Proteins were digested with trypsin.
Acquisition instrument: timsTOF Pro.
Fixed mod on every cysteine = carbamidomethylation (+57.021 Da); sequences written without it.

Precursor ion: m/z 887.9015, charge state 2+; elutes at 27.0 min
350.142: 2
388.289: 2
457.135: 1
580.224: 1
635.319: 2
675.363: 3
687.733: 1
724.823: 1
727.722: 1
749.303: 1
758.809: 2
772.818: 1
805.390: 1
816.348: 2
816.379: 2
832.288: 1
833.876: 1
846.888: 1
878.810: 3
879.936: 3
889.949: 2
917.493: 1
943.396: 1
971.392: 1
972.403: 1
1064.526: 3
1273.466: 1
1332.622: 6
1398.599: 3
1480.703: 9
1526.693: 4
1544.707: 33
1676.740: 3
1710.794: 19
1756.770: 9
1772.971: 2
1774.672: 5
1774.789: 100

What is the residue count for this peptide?
The peptide is 15 residues long.

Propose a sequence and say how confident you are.
TEPDHMM[+15.9949]LEGDDKLK 0.95

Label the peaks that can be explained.
y3 388.29, y6 675.36, y8 917.49, y9 1064.53, y11 1332.62, y13 1544.71, b8 971.39, y13-CH4SO 1480.70, y13-H2O 1526.69, b13-H2O++ 749.30, a8 943.40, precursor 1774.79, int. PDH 350.14, b8 13C 972.40

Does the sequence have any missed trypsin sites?
The number of missed sites is 1: after K13.